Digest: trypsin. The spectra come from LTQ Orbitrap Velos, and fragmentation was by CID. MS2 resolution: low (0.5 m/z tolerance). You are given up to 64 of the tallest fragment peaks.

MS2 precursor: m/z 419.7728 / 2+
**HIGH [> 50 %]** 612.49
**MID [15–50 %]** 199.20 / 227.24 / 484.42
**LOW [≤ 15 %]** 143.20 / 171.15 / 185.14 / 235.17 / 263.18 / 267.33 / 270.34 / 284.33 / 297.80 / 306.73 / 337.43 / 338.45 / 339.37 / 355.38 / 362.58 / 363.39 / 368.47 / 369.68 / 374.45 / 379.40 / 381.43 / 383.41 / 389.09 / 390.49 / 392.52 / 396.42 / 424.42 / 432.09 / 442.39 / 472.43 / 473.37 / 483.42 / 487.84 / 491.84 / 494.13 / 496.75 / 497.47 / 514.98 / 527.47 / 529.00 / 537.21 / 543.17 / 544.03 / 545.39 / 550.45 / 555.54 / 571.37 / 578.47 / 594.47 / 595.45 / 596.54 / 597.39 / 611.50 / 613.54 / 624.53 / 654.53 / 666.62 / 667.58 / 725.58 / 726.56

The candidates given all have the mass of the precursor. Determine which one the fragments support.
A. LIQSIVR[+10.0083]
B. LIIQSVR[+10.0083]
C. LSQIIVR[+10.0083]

LIQSIVR[+10.0083], choice A. Matched b and y ions stand at 12 for A, 9 for B and 7 for C.

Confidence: almost certain, 99%
Explained peaks: y1 (185.14); a2 (199.20); b2 (227.24); y2 (284.33); y5-H2O^2 (297.80); y5^2 (306.73); b3 (355.38); y6^2 (363.39); y4 (484.42); a5 (527.47); b5 (555.54); y5-H2O (594.47); y5 (612.49); y5 iso1 (613.54); y6 (725.58); y6 iso1 (726.56)